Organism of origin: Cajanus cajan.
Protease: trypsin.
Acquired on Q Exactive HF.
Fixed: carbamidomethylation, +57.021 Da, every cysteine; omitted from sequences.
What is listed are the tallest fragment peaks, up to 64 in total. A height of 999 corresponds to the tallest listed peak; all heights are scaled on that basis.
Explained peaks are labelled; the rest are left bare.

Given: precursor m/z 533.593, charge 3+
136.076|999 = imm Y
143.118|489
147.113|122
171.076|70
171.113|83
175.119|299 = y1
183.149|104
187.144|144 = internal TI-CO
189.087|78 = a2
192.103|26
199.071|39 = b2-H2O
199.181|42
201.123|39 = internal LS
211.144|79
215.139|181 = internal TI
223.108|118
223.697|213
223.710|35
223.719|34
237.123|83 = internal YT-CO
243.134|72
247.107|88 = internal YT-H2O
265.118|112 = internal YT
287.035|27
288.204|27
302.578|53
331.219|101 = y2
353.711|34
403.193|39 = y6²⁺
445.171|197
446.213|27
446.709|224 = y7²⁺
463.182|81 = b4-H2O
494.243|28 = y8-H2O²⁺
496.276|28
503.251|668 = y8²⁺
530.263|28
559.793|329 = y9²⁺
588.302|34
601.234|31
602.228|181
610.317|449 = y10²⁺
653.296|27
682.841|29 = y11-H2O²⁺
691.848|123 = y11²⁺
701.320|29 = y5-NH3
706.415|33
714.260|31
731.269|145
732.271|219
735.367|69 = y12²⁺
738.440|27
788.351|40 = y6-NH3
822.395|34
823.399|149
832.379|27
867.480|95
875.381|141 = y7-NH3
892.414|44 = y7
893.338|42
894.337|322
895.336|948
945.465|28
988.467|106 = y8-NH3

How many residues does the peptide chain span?
13 amino acid residues.

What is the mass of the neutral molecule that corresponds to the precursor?
Using (m/z − 1.00728) × 3, the mass is 1597.757 Da.

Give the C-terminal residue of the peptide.
R (arginine).

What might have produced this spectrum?
ESYTILSSEEERR
Est. probability: 0.99

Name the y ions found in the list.
y1, y2, y6, y7, y8, y9, y10, y11 and y12.

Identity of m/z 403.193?
Ion: y6²⁺. m/z: 403.193. Corresponds to the last 6 residues (SEEERR), charge 2+.

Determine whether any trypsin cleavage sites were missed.
1, C-terminal to R12.

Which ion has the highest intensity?
Ion: imm Y. m/z: 136.076. Corresponds to the immonium ion of tyrosine.